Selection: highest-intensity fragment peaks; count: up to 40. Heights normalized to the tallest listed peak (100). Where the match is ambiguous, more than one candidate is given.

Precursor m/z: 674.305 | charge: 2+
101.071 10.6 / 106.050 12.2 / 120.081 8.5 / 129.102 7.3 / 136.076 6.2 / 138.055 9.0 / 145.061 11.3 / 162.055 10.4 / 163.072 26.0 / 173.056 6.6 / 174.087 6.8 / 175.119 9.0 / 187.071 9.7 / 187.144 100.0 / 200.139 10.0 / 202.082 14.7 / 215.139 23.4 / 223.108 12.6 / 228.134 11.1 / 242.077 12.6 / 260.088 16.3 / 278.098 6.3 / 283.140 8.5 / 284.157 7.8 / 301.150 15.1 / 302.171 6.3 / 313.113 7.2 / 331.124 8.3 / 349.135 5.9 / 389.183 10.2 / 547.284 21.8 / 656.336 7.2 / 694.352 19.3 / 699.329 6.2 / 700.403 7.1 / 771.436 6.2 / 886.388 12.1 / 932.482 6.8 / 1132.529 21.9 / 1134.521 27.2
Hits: {"NSVADDGINIADGS": "confident"}
Formula: C53H86N16O25
Taxon: Candidatus Nitrosocaldus
Observed mass: 1346.595 Da
Cleavage: one end was not made by the enzyme
Order not shown by the fragments: N1-S2, A4-N9
Fragment ions:
y1	106.050
y2	163.072
y3	278.098
y4	349.135
b2	202.082
b3	301.150
b9	886.388
y2-H2O	145.061
y3-H2O	260.088
y4-H2O	331.124
b3-H2O	283.140
a2	174.087

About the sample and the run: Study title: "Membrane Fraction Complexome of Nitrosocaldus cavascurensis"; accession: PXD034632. The sample was obtained from Candidatus Nitrosocaldus cavascurensis. Proteolytic enzyme: trypsin. Spectrometer: Q Exactive HF. Multiply charged fragments may be listed at their singly charged m/z, since the data were charge-deconvoluted.